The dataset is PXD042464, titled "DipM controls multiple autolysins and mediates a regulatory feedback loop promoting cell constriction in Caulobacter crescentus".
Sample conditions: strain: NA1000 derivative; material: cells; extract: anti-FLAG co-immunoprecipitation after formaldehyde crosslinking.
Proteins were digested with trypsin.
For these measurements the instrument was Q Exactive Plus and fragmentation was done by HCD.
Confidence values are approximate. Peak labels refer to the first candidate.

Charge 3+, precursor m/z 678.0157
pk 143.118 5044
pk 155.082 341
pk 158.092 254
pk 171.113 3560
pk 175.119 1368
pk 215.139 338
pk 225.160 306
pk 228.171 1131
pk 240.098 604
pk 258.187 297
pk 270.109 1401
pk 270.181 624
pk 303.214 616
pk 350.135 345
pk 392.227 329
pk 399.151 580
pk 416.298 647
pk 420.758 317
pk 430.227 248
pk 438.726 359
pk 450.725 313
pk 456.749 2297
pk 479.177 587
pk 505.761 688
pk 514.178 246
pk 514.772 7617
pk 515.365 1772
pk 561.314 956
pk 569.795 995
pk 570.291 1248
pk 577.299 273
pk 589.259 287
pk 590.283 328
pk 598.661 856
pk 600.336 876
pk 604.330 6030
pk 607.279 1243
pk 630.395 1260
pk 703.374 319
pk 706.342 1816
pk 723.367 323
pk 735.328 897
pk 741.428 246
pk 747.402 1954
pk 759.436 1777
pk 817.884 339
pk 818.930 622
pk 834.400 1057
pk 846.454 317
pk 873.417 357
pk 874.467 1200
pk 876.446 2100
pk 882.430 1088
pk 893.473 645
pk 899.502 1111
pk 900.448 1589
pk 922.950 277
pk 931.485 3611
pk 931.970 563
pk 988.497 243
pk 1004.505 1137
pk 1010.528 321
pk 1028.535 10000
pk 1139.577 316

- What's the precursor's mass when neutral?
  The expression (m/z − 1.00728) × 3 evaluates to 2031.025 Da.

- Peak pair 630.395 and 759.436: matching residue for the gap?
  gap=129.041; residue=glutamate (E); residue mass=129.043

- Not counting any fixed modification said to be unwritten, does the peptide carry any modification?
  No modifications to list.

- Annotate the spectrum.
  y2 = 303.214; y3 = 416.298; y4 = 515.365; y4++ = 258.187; y5 = 630.395; y6 = 759.436; y7 = 874.467; y8 = 931.485; y9 = 1028.535; y9++ = 514.772; y14++ = 817.884; b2 = 171.113; b3 = 270.181; b6 = 600.336; b7 = 747.402; b8 = 876.446; b8++ = 438.726; b9 = 1004.505; y6-H2O = 741.428; y9-H2O = 1010.528; y9-H2O++ = 505.761; y10-NH3 = 1139.577; y10-H2O++ = 569.795; y10-NH3++ = 570.291; y15-NH3++ = 873.417; y16-NH3++ = 922.950; a2 = 143.118; int. PG = 155.082; int. VK = 228.171; int. PGD = 270.109; int. SDF = 350.135; int. PGDE = 399.151; int. VKSD = 430.227; int. SDFE = 479.177; int. PGDED = 514.178

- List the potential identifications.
  AVVKSDFEQPGDEDVLRK [very strong, 99%]

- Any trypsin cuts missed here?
  missed=2; after K4 and R17.

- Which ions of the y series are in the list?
  y2, y3, y4, y5, y6, y7, y8, y9 and y14.

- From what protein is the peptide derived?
  DUF1476 domain-containing protein (CCNA_02575, A0A0H3CAW0), residues 52 to 69.